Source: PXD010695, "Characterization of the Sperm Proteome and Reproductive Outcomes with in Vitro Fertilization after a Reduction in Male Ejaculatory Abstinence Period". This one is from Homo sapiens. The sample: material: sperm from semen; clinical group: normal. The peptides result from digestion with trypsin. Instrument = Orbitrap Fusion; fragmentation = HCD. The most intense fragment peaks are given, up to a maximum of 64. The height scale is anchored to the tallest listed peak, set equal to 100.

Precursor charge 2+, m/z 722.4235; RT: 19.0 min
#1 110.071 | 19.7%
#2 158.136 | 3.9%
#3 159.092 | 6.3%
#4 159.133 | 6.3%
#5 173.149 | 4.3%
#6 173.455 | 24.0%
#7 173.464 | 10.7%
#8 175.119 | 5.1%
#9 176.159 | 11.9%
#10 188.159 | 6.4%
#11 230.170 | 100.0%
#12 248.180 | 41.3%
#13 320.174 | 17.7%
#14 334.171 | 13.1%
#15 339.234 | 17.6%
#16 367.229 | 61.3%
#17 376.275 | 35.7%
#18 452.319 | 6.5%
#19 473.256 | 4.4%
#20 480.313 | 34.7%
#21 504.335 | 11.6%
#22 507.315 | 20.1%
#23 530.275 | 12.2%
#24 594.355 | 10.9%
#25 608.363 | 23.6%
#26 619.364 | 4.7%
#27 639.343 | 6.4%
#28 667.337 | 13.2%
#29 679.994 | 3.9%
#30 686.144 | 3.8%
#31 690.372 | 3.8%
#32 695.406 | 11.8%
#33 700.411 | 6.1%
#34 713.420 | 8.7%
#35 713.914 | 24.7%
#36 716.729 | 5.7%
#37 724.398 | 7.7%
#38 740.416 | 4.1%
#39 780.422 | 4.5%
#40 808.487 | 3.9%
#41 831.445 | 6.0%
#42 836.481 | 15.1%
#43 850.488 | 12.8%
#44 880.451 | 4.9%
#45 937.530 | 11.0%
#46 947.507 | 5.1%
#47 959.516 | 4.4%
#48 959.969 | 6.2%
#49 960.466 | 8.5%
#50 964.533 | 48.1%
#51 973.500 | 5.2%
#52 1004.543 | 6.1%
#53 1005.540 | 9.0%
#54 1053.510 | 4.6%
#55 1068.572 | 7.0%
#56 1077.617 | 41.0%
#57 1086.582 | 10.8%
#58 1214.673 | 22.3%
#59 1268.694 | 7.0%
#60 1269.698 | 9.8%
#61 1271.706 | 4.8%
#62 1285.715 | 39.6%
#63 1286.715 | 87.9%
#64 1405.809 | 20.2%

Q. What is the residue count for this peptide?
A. Peptide length = 8 residues.

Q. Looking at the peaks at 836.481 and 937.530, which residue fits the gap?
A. The distance between the peaks is 101.049, which fits the residue mass of threonine (T), 101.048.

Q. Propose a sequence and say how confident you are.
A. [TMT6plex]-HINELTMK[TMT6plex] - confident, 99%

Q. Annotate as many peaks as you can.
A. 376.275 (y(1)), 507.315 (y(2)), 608.363 (y(3)), 850.488 (y(5)), 964.533 (y(6)), 1077.617 (y(7)), 367.229 (b(1)), 480.313 (b(2)), 594.355 (b(3)), 836.481 (b(5)), 937.530 (b(6)), 1068.572 (b(7)), 947.507 (y(6)-NH3), 339.234 (a(1)), 452.319 (a(2)), 808.487 (a(5)), 713.420 (prec-H2O++), 713.914 (prec-NH3++), 110.071 (imm. H), 230.170 (intact tag)

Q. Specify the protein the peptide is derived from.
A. TBC1 domain family member 17 (TBC1D17, Q9HA65), residues 554 to 561.